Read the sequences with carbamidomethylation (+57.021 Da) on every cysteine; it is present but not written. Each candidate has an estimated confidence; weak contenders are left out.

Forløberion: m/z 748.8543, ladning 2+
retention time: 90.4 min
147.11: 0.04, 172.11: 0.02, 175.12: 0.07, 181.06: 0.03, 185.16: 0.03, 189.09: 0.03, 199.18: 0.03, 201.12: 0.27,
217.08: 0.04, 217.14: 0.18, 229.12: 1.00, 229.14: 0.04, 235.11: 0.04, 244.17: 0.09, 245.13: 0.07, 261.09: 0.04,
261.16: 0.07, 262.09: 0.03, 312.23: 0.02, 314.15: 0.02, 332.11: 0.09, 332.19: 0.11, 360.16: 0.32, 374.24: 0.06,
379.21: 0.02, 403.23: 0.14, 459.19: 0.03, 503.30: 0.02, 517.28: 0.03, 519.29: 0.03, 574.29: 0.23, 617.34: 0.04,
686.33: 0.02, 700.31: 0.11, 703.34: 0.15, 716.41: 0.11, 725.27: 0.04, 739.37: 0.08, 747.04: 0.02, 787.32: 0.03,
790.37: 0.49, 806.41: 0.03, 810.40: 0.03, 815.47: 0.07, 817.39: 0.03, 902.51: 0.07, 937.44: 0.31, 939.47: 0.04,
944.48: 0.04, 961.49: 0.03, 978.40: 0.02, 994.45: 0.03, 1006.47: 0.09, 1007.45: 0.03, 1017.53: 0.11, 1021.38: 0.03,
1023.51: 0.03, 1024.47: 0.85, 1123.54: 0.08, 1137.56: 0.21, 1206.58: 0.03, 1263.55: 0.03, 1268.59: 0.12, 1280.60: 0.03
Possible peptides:
1. VEMISFSEGNAGGAK: more likely than not
2. VEMLSFSEGNAGGAK: less likely
Leucine and isoleucine cannot be told apart here.
Precursor neutral mass: 1495.694 Da
Peak identities under the best match: 147.11 y1, 332.19 y4, 403.23 y5, 517.28 y6, 574.29 y7, 703.34 y8, 790.37 y9, 937.44 y10, 1024.47 y11, 1137.56 y12, 1268.59 y13, 229.12 b2, 360.16 b3, 1006.47 y11-H2O, 1007.45 y11-NH3, 201.12 a2, 189.09 internal-SE-CO, 217.08 internal-SE, 217.14 internal-MI-CO, 235.11 internal-SF, 245.13 internal-MI, 261.09 internal-EM

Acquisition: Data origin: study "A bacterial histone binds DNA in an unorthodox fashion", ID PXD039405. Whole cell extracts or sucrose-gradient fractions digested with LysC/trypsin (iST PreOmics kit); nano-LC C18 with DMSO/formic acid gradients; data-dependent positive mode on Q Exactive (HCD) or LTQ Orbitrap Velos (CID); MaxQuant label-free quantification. Sample details: organism: Bdellovibrio bacteriovorus; material: cells; extract: whole cell extract; method: Q Exactive, HCD, 120 min gradient. The proteins were cleaved with trypsin. Precursors were fragmented using HCD.